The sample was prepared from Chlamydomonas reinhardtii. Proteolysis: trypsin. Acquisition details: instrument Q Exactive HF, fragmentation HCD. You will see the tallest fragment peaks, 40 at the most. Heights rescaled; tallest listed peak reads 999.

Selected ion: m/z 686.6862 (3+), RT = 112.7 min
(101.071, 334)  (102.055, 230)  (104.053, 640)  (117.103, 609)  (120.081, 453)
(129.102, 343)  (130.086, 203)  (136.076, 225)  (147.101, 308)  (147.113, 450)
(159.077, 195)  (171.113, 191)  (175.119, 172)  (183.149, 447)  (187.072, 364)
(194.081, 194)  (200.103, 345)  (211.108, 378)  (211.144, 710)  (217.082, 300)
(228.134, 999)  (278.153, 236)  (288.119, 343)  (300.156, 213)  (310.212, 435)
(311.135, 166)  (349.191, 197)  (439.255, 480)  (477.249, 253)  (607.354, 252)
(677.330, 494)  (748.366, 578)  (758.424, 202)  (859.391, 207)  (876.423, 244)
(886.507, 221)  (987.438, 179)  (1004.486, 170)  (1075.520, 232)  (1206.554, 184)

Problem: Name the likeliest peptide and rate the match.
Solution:
1. VQPLVESVMAQQAAEQAMK | 0.99

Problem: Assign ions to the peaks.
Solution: 147.113 y1, 278.153 y2, 349.191 y3, 477.249 y4, 677.330 y6, 748.366 y7, 876.423 y8, 1004.486 y9, 1075.520 y10, 1206.554 y11, 228.134 b2, 129.102 y1-H2O, 130.086 y1-NH3, 859.391 y8-NH3, 211.108 b2-NH3, 183.149 int(PL-CO), 200.103 int(AQ), 211.144 int(PL), 217.082 int(ES), 310.212 int(PLV), 439.255 int(PLVE), 101.071 immonium Q, 102.055 immonium E, 104.053 immonium M